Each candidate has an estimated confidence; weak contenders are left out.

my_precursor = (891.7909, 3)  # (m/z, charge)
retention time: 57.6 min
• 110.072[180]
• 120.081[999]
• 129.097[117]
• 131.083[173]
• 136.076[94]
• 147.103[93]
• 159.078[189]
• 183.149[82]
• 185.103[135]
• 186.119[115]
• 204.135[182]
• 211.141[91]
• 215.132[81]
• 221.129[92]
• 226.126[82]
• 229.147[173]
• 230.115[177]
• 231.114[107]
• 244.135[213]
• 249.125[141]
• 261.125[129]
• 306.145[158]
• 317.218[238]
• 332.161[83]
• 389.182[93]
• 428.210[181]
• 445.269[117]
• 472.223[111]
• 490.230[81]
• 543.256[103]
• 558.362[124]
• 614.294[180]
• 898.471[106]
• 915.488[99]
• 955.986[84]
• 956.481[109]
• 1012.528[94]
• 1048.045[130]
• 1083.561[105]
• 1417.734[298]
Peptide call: SAFTTAAIDLGAHPEYLGANDIQLGK, 99%
Modifications: none | Molecular formula: C119H185N31O39 | Calculated monoisotopic mass: 2672.3446 Da | Explained intensity: 63% | Cleavages seen: 12 of 25 | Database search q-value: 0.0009 | Source protein: Ornithine carbamoyltransferase, catabolic (arcB, Q839Q5) | Protein positions: 62-87 | Organism: Enterococcus faecalis | Observed mass: 2672.351 Da | Order taken from the database: S1-A2, L10-H13, P14-L17, G18-D21, I22-Q23, G25-K26
Ion assignments: 110.072 -> imm(H), 120.081 -> imm(F), 131.083 -> a2, 136.076 -> imm(Y), 159.078 -> b2, 204.135 -> y2, 221.129 -> int FT-CO, 231.114 -> int FT-H2O, 249.125 -> int FT, 306.145 -> b3, 317.218 -> y3, 389.182 -> b4-H2O, 490.230 -> b5-H2O, 558.362 -> y5, 898.471 -> y17 2+, 915.488 -> y9, 955.986 -> y18 2+, 956.481 -> y18 2+ M+1, 1012.528 -> y19 2+, 1048.045 -> y20 2+, 1083.561 -> y21 2+, 1417.734 -> y13

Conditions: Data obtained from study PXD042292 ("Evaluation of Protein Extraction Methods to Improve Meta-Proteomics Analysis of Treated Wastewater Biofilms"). Digestion: trypsin. The data come from Q Exactive HF.